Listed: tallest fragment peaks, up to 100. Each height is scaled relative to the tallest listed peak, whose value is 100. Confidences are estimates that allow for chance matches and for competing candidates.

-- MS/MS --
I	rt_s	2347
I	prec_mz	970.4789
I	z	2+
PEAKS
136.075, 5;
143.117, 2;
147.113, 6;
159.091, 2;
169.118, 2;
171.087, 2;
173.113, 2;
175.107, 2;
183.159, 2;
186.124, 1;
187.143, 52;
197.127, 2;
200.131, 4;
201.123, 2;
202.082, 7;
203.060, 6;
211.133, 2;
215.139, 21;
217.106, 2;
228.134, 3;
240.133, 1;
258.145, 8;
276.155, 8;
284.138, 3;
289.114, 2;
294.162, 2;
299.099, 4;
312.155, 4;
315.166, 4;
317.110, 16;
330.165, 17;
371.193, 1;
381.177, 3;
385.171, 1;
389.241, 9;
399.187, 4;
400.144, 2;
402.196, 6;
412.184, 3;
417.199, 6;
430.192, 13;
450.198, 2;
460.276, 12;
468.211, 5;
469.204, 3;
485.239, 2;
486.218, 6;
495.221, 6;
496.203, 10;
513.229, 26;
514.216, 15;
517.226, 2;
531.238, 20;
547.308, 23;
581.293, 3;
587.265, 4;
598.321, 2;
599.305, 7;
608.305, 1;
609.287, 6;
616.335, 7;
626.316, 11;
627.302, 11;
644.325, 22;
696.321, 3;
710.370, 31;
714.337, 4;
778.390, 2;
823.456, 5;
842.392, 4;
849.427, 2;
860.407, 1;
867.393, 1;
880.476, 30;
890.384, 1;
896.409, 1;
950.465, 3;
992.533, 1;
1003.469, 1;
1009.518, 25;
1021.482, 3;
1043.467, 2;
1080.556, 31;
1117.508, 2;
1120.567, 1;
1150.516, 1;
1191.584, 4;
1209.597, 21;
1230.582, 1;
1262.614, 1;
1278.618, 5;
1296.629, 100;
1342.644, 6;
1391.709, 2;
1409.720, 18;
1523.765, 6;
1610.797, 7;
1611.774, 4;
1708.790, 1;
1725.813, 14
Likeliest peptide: TIDSNISEAEGIYSALEK
How sure: very high
PTMs: none | Formula: C83H134N20O33 | Theoretical neutral mass: 1938.9422 Da | Explained intensity: 82% | Bond coverage: 16 of 17 | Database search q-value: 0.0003 | Protein match: (wild Malaysian banana) hypothetical protein (GSMUA_78010.1, A0A804I604) | Protein positions: 378-395 | Precursor neutral mass: 1938.943 Da | Order taken from the database: T1-I2
Peak identities: y(12) at 1296.629, a(2) at 187.143, y(10) at 1080.556, y(6) at 710.370, y(8) at 880.476, b(5)-H2O at 513.229, y(9) at 1009.518, y(5) at 547.308, b(6) at 644.325, y(11) at 1209.597, b(2) at 215.139, b(5) at 531.238, y(13) at 1409.720, b(3) at 330.165, int DSN at 317.110, b(5)-NH3 at 514.216, y(16) at 1725.813, int IDSN at 430.192, y(4) at 460.276, b(6)-NH3 at 627.302, b(6)-H2O at 626.316, y(3) at 389.241, y(2) at 276.155, y(2)-H2O at 258.145, int SN at 202.082, y(15) at 1610.797, y(14) at 1523.765, b(4) at 417.199, y(1) at 147.113, int SNIS at 402.196, y(7) at 823.456, imm. Y at 136.075, y(12)-H2O at 1278.618, y(11)-H2O at 1191.584, int DSN-H2O at 299.099, int SNI at 315.166, b(3)-H2O at 312.155, b(4)-H2O at 399.187, b(7)-NH3 at 714.337, b(8)-H2O at 842.392, int NI at 228.134, int IS at 201.123, b(11) at 1117.508, y(13)-H2O at 1391.709, b(2)-H2O at 197.127, b(8) at 860.407, int AEGI at 371.193, y(16)-NH3 at 1708.790, b(12) at 1230.582

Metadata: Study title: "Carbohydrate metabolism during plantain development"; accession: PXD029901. Sample origin: Musa AAB Group. Sample conditions: material: fruit pulp; extract: phenol extraction, ammonium acetate precipitation, tryptic digest. Digested with trypsin. Spectra from Q Exactive.